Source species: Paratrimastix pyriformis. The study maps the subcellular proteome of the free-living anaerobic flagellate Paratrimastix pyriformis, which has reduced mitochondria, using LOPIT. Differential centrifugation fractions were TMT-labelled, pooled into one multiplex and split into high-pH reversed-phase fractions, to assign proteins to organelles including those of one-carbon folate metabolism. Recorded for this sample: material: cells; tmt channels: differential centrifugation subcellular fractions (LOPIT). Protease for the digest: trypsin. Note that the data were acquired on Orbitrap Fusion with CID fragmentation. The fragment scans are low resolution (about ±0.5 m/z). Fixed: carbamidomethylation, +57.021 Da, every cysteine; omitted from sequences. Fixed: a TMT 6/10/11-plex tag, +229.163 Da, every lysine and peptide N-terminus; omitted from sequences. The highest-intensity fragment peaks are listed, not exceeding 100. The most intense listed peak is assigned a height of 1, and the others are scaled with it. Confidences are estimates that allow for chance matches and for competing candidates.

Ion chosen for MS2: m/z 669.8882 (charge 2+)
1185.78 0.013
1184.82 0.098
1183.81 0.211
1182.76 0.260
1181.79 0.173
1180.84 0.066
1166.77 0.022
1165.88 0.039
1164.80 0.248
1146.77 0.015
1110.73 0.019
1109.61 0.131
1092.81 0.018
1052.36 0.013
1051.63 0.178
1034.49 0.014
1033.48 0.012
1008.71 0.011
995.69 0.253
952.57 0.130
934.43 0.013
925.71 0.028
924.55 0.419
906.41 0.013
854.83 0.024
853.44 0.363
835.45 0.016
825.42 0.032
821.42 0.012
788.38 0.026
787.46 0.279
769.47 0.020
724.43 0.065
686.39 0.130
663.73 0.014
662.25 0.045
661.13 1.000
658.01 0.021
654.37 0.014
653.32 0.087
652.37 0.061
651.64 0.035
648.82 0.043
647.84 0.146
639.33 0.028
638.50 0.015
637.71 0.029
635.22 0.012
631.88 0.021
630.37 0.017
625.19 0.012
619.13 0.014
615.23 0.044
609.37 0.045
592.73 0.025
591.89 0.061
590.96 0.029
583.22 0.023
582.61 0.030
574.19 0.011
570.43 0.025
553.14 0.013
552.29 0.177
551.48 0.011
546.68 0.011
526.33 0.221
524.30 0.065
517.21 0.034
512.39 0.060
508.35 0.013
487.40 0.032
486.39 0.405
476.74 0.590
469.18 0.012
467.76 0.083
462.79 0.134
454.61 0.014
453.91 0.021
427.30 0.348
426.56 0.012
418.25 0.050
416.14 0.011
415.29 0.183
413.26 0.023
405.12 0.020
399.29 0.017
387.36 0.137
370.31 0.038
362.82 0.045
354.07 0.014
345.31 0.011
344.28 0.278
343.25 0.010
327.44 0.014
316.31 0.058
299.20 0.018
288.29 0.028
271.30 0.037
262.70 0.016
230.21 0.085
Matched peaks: 271.30: y(2)-NH3; 288.29: y(2); 316.31: a(1); 344.28: b(1); 370.31: y(3)-NH3; 387.36: y(3); 415.29: b(2); 416.14: b(2) isotope; 427.30: b(6) 2+; 462.79: y(8) 2+; 476.74: b(7) 2+; 486.39: y(4); 487.40: y(4) isotope; 524.30: a(3); 526.33: b(8) 2+; 552.29: b(3); 553.14: b(3) isotope; 653.32: b(4); 654.37: b(4) isotope; 661.13: p-H2O 2+; 686.39: y(6); 724.43: b(5); 787.46: y(7); 788.38: y(7) isotope; 853.44: b(6); 924.55: y(8); 925.71: y(8) isotope; 952.57: b(7); 995.69: y(9); 1051.63: b(8); 1164.80: b(9); 1165.88: b(9) isotope
Ranking: {"NAHTAEVVIR": "99%"}
PTMs: only the fixed ones; Formula: C55[13C]4H100N17[15N]O17; Share of listed intensity explained: 70%; Bond coverage: 9 of 9; Source protein: cAMP-dependent protein kinase type I regulatory subunit (PAPYR_9210, A0ABQ8UAK6); Species: Paratrimastix pyriformis; Observed mass: 1337.762 Da